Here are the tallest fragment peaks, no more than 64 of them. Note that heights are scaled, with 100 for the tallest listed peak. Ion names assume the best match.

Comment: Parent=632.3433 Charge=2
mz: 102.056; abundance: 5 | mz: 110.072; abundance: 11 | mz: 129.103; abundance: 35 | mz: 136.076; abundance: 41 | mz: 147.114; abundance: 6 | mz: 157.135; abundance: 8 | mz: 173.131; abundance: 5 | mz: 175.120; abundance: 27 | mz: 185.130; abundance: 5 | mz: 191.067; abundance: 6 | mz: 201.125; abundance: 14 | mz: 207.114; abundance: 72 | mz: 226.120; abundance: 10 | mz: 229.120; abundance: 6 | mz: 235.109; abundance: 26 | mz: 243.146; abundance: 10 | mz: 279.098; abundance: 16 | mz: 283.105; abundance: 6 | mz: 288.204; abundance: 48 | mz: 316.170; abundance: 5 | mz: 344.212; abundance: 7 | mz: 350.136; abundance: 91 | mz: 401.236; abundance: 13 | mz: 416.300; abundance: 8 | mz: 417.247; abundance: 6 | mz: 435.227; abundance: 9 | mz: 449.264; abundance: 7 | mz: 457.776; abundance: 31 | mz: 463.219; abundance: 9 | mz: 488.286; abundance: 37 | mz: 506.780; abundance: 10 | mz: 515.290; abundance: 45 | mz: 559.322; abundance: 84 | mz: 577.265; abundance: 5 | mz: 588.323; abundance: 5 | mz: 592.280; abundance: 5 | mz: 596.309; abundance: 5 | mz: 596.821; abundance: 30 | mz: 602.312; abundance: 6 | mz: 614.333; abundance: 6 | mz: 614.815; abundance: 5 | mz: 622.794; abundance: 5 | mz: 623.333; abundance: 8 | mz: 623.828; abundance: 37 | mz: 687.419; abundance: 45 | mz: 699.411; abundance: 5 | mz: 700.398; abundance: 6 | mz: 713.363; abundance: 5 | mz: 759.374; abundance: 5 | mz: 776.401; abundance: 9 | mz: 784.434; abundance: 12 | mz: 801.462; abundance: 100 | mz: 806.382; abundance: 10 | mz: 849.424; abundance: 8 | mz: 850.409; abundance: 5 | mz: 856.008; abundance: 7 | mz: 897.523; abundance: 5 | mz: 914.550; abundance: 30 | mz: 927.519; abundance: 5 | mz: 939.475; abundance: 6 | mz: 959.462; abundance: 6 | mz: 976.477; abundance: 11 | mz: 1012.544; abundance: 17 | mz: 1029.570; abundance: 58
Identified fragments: y1+ 175.120, y2+ 288.204, y3+ 417.247, y4+ 488.286, y5+ 559.322, y6+ 687.419, y6++ 344.212, y7+ 801.462, y7++ 401.236, y8+ 914.550, y8++ 457.776, y9+ 1029.570, y9++ 515.290, y10++ 596.821, b2+ 235.109, b3+ 350.136, b4+ 463.219, b5+ 577.265, b7+ 776.401, b9+ 976.477, y7-NH3+ 784.434, y8-NH3+ 897.523, y8-NH3++ 449.264, y9-NH3+ 1012.544, y9-NH3++ 506.780, b7-NH3+ 759.374, a2+ 207.114, a4+ 435.227, prec-H2O++ 623.333, prec-NH3++ 623.828, internal DL-CO 201.125, internal DL 229.120, internal NK 243.146, internal YD 279.098, imm(E) 102.056, imm(Y) 136.076
Likeliest peptide: AYDLNKAAELR
Probability correct: 99%
Calculated mass: 1262.6619 Da
Explained intensity: 83%
Cleavages seen: 10 of 10
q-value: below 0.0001
Protein: Chaperone protein ClpB (clpB, A0A4P6HKD8)
Measured neutral mass: 1262.672 Da

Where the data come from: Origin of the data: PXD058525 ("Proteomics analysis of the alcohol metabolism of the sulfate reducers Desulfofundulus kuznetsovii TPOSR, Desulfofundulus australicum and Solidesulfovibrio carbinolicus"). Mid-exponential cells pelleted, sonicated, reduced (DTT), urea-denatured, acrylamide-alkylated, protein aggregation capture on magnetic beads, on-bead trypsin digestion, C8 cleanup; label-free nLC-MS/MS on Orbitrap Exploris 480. Recorded for this sample: material: cells; genotype: wild type; treatment: electron donor: methanol; dose: 20 mM; medium: sulfate basal medium with cobalt and vitamin B12; time: mid-exponential phase. Enzymatic digestion was performed using trypsin. How were the spectra acquired? On Orbitrap Exploris 480, using HCD.